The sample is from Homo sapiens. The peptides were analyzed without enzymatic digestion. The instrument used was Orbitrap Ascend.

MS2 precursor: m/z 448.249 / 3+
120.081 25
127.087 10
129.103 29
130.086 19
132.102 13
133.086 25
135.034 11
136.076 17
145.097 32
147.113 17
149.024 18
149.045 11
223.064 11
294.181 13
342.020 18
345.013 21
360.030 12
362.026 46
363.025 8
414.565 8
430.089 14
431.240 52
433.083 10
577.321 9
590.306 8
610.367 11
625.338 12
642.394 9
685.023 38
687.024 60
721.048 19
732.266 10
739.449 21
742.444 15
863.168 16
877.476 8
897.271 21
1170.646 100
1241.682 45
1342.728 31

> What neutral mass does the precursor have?
Computed: 1341.725 Da. Method: (m/z − 1.00728) × 3.

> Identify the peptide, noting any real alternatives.
1. TAFRNKSMLFK (0.99)

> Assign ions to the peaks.
y1+ at 147.11, y2+ at 294.18, y5+ at 625.34, y9+ at 1170.65, y10+ at 1241.68, y10+++ at 414.57, b5+ at 590.31, y1-H2O+ at 129.10, y1-NH3+ at 130.09, a2+ at 145.10, parent+ at 1342.73, immonium F at 120.08